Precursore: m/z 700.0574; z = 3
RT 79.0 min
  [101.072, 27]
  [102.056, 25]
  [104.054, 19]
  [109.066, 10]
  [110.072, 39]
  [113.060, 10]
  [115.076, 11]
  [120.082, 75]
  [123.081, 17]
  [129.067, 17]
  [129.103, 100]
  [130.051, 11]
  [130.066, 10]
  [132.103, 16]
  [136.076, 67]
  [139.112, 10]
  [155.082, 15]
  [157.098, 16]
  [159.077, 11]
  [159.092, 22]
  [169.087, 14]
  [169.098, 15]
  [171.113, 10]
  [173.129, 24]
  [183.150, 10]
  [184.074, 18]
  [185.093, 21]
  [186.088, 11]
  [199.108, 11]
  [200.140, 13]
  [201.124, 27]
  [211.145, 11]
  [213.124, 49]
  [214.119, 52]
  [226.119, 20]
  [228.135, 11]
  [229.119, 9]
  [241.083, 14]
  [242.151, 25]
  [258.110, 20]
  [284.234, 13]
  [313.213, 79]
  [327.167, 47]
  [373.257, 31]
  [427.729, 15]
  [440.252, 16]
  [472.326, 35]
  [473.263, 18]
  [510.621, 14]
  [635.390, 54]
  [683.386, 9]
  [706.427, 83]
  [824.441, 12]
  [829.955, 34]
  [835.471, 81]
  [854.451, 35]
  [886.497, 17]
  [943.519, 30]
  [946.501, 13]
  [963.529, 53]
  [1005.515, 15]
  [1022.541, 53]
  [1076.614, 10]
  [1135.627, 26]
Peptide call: (ac)-AVNLSRNGPALQEAYVRVV, 99%
Monoisotopic mass: 2097.1331 Da; Error: +8.2 ppm; Bond coverage: 12 of 18; Protein match: Drebrin-like protein (Dbnl, Q62418); Location: 2-20; Protein's organism: Mus musculus; Measured neutral mass: 2097.150 Da
Identified fragments: 373.257 -> y3 | 472.326 -> y4 | 635.390 -> y5 | 706.427 -> y6 | 835.471 -> y7 | 963.529 -> y8 | 1076.614 -> y9 | 829.955 -> y15++ | 886.497 -> y16++ | 943.519 -> y17++ | 213.124 -> b2 | 327.167 -> b3 | 440.252 -> b4 | 683.386 -> b6 | 854.451 -> b8 | 427.729 -> b8++ | 1022.541 -> b10 | 1135.627 -> b11 | 946.501 -> y8-NH3 | 473.263 -> y8-H2O++ | 1005.515 -> b10-NH3 | 155.082 -> int GP | 169.098 -> int PA | 173.129 -> int LS-CO | 200.140 -> int NL-CO | 201.124 -> int LS | 214.119 -> int VN | 226.119 -> int GPA | 228.135 -> int NL | 242.151 -> int LQ | 258.110 -> int QE | 101.072 -> immonium Q | 102.056 -> immonium E | 136.076 -> immonium Y

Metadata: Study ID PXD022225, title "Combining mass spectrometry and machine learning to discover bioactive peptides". Species sampled: Mus musculus. Sample details: material: brain; strain: C57BL/KS; genotype: Lepr db/+; health: lean control; time: age 15 weeks. The peptides went into the measurement without being digested by a protease. Fragmentation technique: HCD.